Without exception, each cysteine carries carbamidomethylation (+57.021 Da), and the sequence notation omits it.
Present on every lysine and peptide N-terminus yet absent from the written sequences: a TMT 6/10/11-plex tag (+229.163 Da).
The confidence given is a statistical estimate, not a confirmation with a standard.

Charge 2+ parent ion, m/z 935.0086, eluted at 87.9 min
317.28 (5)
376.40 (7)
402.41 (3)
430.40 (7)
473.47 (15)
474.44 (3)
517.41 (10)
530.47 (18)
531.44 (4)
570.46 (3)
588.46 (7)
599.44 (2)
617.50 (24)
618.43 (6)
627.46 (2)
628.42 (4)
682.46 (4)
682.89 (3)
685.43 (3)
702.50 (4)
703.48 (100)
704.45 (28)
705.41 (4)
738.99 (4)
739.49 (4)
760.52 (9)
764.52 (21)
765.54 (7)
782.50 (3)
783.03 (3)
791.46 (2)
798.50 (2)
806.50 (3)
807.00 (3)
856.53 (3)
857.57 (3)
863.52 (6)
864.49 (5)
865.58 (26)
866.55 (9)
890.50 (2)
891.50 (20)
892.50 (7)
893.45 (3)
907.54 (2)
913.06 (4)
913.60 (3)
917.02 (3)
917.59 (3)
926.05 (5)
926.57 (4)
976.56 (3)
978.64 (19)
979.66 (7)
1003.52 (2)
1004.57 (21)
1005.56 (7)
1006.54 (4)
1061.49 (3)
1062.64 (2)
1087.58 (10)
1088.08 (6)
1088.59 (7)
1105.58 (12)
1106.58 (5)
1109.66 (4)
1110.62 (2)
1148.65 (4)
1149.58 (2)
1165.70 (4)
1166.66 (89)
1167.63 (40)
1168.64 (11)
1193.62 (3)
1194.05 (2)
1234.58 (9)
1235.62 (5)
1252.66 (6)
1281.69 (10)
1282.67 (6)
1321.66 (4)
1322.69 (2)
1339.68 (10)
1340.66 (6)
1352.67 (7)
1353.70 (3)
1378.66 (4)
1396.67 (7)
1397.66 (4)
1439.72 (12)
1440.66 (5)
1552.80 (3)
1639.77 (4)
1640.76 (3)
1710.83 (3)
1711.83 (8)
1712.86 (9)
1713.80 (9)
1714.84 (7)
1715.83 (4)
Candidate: SLSADGMLTFSGPK
Estimated probability: 99%
Chemical formula: C77[13C]8H139N17[15N]2O25S; Error: -5.0 ppm; Bond coverage: 13 of 13; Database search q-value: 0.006; Taxon: Bos taurus; Peptide ends: one end was not made by the enzyme; Order not shown by the fragments: none
Annotation:
mz,ion
317.28,b1
376.40,y1
402.41,a2
430.40,b2
473.47,y2
474.44,y2+i
517.41,b3
530.47,y3
531.44,y3+i
570.46,b4-18
588.46,b4
599.44,y4-18
617.50,y4
618.43,y4+i
685.43,b5-18
703.48,b5
704.45,b5+i
760.52,b6
764.52,y5
765.54,y5+i
863.52,a7
865.58,y6
866.55,y6+i
891.50,b7
892.50,b7+i
926.05,p-18^2
976.56,a8
978.64,y7
979.66,y7+i
1004.57,b8
1005.56,b8+i
1087.58,b9-18
1105.58,b9
1106.58,b9+i
1109.66,y8
1110.62,y8+i
1148.65,y9-18
1166.66,y9
1167.63,y9+i
1234.58,b10-18
1235.62,b10-18+i
1252.66,b10
1281.69,y10
1282.67,y10+i
1321.66,b11-18
1322.69,b11-18+i
1339.68,b11
1340.66,b11+i
1378.66,b12-18
1396.67,b12
1397.66,b12+i
1439.72,y12
1440.66,y12+i
1552.80,y13

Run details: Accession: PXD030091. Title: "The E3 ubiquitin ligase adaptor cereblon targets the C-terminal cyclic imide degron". Species in the dataset: Homo sapiens and Bos taurus. Conditions of this sample: material: eye lens; extract: tryptic peptides, high-pH reversed-phase fraction; fraction: 4. Enzyme used for proteolysis: trypsin. Acquisition details: instrument Orbitrap Fusion Lumos, fragmentation CID. Fragment tolerance: 0.5 m/z.